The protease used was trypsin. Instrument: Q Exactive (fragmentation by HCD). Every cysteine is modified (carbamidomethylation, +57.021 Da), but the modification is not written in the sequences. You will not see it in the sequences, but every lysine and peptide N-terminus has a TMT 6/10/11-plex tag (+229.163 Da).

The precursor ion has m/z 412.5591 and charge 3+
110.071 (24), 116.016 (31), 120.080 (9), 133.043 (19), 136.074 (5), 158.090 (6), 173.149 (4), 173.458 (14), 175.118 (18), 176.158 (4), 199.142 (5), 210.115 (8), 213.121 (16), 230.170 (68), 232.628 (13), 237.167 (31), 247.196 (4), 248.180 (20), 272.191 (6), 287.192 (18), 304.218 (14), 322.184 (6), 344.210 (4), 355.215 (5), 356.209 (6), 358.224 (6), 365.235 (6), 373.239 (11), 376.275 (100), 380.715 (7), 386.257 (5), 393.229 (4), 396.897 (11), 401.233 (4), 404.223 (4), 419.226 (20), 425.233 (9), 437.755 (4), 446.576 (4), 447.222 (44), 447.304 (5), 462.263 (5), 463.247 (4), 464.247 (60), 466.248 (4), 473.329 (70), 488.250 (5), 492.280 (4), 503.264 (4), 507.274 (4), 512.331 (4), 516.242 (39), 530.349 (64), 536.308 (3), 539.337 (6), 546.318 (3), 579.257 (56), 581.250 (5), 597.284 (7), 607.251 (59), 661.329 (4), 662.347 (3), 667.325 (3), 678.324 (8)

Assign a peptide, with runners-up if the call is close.
  GCCVGPK (prob. 98%)

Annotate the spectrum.
133.043 (immonium C(cam)); 230.170 (cleaved tag); 237.167 (y2(2+)); 287.192 (b1); 376.275 (y1); 419.226 (a2); 447.222 (b2); 473.329 (y2); 530.349 (y3); 579.257 (a3); 607.251 (b3)

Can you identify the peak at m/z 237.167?
Ion: y2(2+). m/z: 237.167. Corresponds to the last 2 residues (PK), charge 2+.

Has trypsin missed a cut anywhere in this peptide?
The peptide contains none.

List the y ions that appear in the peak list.
y1, y2 and y3.